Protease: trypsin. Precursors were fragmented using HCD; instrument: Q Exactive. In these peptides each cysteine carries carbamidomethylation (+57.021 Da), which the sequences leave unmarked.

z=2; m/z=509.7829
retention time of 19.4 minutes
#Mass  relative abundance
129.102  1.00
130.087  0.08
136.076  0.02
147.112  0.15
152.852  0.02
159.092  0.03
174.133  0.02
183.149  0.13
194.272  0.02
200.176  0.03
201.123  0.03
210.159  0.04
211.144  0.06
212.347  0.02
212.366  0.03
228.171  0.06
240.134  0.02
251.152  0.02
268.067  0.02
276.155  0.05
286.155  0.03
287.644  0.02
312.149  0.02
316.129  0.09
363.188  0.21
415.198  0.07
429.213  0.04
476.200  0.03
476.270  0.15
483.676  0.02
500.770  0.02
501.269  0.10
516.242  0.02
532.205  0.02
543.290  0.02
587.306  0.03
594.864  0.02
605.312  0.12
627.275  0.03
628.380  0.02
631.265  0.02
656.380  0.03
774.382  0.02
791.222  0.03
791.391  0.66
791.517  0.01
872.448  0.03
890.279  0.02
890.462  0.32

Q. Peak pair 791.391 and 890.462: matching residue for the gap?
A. Between the peaks lies a gap of 99.071, matching valine (V), for which the residue mass is 99.068.

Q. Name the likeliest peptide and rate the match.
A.
1) KVWEISEK (very strong)

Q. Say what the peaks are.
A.
129.102: y1-H2O
130.087: y1-NH3
147.112: y1
159.092: immonium W
200.176: a2
201.123: internal-IS
210.159: b2-H2O
211.144: b2-NH3
228.171: b2
276.155: y2
286.155: internal-VW
316.129: internal-WE
363.188: y3
415.198: internal-VWE
429.213: internal-WEI
476.270: y4
500.770: prec-H2O++
501.269: prec-NH3++
516.242: internal-WEIS
543.290: b4
587.306: y5-H2O
605.312: y5
628.380: a5
656.380: b5
791.391: y6
872.448: b7
890.462: y7

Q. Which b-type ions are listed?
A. b2, b4, b5 and b7.

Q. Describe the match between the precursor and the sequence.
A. Computed m/z 509.7820, giving +1.7 ppm error.

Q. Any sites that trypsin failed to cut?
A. Number missed: 1, directly after K1.

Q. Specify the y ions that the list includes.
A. y1, y2, y3, y4, y5, y6 and y7.